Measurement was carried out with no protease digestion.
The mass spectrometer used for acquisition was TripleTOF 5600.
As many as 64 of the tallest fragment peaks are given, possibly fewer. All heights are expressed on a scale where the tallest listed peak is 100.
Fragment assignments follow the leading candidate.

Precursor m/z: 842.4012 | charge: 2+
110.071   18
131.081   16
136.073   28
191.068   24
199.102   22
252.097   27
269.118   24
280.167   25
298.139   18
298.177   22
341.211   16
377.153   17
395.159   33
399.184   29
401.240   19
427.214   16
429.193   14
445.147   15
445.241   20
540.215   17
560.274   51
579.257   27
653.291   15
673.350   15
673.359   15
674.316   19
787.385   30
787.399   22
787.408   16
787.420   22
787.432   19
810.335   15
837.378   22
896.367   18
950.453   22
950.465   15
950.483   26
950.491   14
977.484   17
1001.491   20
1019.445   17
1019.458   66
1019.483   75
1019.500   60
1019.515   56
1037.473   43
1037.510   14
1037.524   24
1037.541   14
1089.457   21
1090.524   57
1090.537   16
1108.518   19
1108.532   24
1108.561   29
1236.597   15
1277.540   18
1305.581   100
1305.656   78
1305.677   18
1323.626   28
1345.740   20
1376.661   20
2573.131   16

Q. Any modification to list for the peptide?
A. Nope.

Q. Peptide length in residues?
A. Its length is 16 residues.

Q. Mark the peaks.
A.
imm. Y 136.073
y2 191.068
int(PTV-18) 280.167
int(PTV) 298.177
int(FDN) 377.153
int(PTVF) 445.241
int(FDNY) 540.215
int(PTVFD) 560.274
b6 673.359
int(PTVFDN) 674.316
b7 787.399
b8 950.465
b9-18 1019.483
b9 1037.510
b10-18 1090.524
b10 1108.532
b11 1236.597
b12 1323.626
b13-18 1376.661

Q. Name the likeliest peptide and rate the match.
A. {"IPTVFDNYSAQSAVDG": "99%"}